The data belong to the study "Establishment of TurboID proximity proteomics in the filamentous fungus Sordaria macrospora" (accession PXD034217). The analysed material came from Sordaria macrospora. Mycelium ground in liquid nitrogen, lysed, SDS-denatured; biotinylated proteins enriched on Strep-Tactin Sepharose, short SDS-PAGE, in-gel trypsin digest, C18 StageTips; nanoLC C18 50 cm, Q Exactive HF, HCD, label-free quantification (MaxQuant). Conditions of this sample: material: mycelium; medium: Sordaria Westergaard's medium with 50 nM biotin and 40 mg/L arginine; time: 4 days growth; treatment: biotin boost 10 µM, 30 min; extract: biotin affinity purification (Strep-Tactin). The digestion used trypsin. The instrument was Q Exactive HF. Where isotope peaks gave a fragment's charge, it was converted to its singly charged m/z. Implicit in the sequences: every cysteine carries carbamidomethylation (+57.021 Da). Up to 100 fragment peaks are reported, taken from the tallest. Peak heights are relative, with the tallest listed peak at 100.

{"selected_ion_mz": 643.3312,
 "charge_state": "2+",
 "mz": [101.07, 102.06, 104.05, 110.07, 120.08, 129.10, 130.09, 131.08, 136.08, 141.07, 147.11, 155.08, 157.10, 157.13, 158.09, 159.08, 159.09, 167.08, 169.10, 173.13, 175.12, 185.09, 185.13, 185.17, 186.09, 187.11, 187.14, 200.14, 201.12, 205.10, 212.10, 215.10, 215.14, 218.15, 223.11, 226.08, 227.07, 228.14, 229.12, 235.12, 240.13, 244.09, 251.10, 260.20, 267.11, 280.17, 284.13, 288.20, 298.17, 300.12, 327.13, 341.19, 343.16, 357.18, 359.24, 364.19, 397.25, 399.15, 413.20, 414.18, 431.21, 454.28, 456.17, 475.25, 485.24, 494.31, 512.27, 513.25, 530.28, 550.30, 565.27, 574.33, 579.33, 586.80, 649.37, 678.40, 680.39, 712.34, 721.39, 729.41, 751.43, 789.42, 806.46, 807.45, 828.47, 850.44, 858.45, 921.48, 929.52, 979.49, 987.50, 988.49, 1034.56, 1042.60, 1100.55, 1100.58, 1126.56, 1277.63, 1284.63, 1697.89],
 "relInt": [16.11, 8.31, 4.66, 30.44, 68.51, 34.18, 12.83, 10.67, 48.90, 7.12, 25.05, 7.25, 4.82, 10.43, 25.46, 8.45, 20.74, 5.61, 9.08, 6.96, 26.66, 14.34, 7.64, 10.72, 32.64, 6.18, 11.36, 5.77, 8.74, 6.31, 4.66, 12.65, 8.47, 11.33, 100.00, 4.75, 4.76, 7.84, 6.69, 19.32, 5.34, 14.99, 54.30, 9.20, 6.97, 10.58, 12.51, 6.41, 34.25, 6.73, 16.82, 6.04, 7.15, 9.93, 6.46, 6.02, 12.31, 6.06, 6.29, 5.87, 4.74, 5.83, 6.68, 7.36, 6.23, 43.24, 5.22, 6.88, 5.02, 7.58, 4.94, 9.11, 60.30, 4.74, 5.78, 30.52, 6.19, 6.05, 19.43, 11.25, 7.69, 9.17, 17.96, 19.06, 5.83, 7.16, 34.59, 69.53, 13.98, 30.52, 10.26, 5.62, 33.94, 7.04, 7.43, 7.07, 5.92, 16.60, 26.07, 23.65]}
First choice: NAIEHFVEQAK
Confidence: 99%
Other contenders: none
Formula: C57H88N16O18
Monoisotopic mass: 1284.6463 Da
Mass error: +1.2 ppm
Matched intensity: 26%
Bonds covered: 8 of 10
Protein match: Pyruvate carboxylase (SMACR_05967, A0A8S8ZUM7)
Species: Sordaria macrospora
Order not fixed by the main ion series: N1-A2, E8-Q9
Peak assignments: 147.11 = y_1; 218.15 = y_2; 475.25 = y_4; 574.33 = y_5; 721.39 = y_6; 858.45 = y_7; 987.50 = y_8; 1100.58 = y_9; 186.09 = b_2; 565.27 = b_5; 712.34 = b_6; 129.10 = y_1-H2O; 130.09 = y_1-NH3; 200.14 = y_2-H2O; 201.12 = y_2-NH3; 485.24 = y_8-H2O++; 158.09 = a_2; 357.18 = internal VEQ; 414.18 = internal EHF; 513.25 = internal EHFV; 101.07 = immonium Q; 102.06 = immonium E; 110.07 = immonium H; 120.08 = immonium F
Another precursor seems to contribute: SYLDQVGYALR, charge 2, m/z 642.83; its peaks: 175.12 = y_1; 251.10 = b_2; 288.20 = y_2; 359.24 = y_3; 364.19 = b_3; 579.33 = y_5; 678.40 = y_6; 806.46 = y_7; 921.48 = y_8; 1034.56 = y_9